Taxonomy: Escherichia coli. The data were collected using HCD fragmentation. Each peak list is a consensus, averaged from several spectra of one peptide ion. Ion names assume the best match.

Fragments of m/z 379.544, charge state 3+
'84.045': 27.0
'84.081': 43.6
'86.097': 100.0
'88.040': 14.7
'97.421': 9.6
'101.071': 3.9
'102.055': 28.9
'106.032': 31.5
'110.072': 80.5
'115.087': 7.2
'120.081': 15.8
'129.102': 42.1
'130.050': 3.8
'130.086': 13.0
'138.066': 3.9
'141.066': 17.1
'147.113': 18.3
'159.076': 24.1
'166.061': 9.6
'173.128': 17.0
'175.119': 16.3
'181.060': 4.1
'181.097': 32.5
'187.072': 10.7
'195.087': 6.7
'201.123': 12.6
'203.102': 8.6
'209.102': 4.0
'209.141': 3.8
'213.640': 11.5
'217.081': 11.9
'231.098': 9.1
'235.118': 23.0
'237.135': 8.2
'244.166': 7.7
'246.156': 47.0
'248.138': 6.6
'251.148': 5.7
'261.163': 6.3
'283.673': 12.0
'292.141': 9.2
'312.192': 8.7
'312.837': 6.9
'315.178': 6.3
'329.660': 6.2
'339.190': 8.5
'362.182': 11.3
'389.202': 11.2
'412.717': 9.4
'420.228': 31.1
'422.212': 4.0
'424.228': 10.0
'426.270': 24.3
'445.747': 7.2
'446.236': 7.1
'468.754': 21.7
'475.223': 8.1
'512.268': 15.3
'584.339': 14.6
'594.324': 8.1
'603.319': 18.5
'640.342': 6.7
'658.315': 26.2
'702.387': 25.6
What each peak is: Imm-K-NH3 (84.081); Imm-L/I (86.097); Imm-D (88.040); Imm-H (110.072); a2 (173.128); y1 (175.119); y3^2 (181.097); b2 (201.123); y2 (246.156); y8^3 (312.837); y7^2 (420.228); b8^2 (446.236); y8^2 (468.754); y9^2 (512.268); y5 (603.319); y6 (702.387)
First choice: ISPHVNKDAR [high]
Modified residues: none
Cleavages seen: 8 of 9
Residues the ladder does not order: N6-K7